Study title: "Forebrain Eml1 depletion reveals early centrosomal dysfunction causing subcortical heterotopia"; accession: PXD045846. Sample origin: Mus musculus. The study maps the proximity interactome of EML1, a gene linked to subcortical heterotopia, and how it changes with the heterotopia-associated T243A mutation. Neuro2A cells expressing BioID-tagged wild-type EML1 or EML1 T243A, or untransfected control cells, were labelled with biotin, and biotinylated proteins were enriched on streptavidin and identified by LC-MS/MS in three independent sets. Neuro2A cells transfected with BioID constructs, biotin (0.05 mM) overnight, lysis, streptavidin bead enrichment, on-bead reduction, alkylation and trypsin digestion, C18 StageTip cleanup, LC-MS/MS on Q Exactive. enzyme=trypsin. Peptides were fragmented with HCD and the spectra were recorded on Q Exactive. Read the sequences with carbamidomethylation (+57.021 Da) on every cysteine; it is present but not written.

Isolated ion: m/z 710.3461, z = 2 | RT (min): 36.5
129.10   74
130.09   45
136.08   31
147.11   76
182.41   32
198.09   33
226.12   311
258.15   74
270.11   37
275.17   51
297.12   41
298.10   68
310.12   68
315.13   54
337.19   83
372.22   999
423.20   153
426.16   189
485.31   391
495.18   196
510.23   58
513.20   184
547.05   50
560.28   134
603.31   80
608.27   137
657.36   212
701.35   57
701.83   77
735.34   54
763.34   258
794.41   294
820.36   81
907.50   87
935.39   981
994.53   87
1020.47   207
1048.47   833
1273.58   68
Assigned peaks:
- 147.11: y1 +K
- 275.17: y2 +Q
- 372.22: y3 +P
- 485.31: y4 +I
- 657.36: y6 +GD
- 794.41: y7 +H
- 907.50: y8 +L
- 994.53: y9 +S
- 298.10: b3 +(pyro)-QDA
- 426.16: b4 +Q
- 513.20: b5 +S
- 763.34: b7 +LH
- 820.36: b8 +G
- 935.39: b9 +D
- 1048.47: b10 +I
- 1273.58: b12 +PQ
- 129.10: y1-H2O
- 130.09: y1-NH3
- 258.15: y2-NH3
- 495.18: b5-H2O
- 608.27: b6-H2O
- 270.11: a3
- 735.34: a7
- 1020.47: a10
- 701.35: precursor-H2O(2+)
- 701.83: precursor-NH3(2+)
- 226.12: PQ internal
- 310.12: HGD internal
- 315.13: DAQ internal
- 423.20: LHGD internal
Sequence: (pyro)-QDAQSLHGDIPQK
Estimated probability: 0.99
Close rivals: none
Modifications: cyclisation to pyroglutamate on the N-terminus
Formula: C60H94N18O22
Theoretical neutral mass: 1418.6790 Da
Cleavages seen: 10 of 12
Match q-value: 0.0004
From protein: Nucleolar RNA helicase 2 (Ddx21, Q9JIK5)
Measured neutral mass: 1418.678 Da